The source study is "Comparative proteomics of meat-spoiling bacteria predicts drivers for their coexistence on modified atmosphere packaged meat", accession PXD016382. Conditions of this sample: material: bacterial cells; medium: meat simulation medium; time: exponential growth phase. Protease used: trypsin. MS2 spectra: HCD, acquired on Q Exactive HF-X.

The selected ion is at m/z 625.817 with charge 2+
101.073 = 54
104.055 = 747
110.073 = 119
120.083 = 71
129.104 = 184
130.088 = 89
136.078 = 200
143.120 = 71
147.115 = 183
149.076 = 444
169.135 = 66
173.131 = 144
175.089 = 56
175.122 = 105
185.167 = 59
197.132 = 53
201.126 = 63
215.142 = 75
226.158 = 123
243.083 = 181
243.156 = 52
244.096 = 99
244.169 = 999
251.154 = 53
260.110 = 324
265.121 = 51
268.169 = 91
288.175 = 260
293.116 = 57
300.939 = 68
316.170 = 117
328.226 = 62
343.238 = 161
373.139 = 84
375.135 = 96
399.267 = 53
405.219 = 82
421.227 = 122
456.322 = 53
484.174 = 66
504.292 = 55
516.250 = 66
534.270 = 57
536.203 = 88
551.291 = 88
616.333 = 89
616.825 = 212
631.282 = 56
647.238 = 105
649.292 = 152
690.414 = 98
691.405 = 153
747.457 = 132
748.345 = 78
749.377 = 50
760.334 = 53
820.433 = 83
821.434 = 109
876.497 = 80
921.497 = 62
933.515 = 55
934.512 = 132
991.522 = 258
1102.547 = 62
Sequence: MQDQ(deam)GAYLVPK
Conf.: near certain
Modifications: deamidation on Q4; Theoretical neutral mass: 1249.6013 Da; Cleavages seen: 7 of 10; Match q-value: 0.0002; From protein: Aldehyde-alcohol dehydrogenase (adhE, A0AB35G039); Position in protein: 287-297; Stretches of unproven order: M1-Q2, G5-Y7
Peak annotations:
147.12: y1+
244.17: y2+
343.24: y3+
456.32: y4+
747.46: y7+
876.50: y8+
991.52: y9+
260.11: b2+
375.14: b3+
129.10: y1-H2O+
130.09: y1-NH3+
226.16: y2-H2O+
1102.55: y10-NH3+
551.29: y10-H2O++
243.08: b2-NH3+
169.14: internal-VP-CO
197.13: internal-VP
244.10: internal-QD
373.14: internal-QDQ(deam)
405.22: internal-GAYL
101.07: Imm-Q
104.06: Imm-M
136.08: Imm-Y